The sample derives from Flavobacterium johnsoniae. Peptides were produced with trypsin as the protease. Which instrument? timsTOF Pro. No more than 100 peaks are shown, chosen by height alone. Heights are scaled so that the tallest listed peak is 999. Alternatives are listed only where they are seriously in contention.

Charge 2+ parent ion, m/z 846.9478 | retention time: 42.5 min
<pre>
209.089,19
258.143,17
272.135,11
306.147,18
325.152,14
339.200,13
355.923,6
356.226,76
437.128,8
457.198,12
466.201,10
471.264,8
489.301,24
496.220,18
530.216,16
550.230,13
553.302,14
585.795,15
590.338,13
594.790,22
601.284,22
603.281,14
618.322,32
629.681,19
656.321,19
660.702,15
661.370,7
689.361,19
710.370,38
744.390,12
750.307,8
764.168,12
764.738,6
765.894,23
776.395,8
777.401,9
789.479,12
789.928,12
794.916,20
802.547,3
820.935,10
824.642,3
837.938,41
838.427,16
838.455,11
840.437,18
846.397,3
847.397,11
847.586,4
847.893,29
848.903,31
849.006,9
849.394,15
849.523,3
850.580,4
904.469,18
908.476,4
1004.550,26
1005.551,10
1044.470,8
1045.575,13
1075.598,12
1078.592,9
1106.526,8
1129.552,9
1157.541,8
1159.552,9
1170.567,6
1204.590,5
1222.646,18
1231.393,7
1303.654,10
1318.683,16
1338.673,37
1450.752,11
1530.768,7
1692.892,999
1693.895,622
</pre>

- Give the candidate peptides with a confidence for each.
  NKIDFASQNSVLTQK, probability 99%

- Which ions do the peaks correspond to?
  1692.892 p
1693.895 p 13C
356.226 b3
837.938 p-H2O^2+
618.322 b5
1004.550 y9
489.301 y4
689.361 b6
904.469 b8
1222.646 y11
258.143 y2-NH3
838.427 p-NH3^2+
339.200 b3-NH3
789.928 y14^2+
1450.752 y13
1005.551 y9 13C
471.264 b4
776.395 b7
661.370 a6
1204.590 b11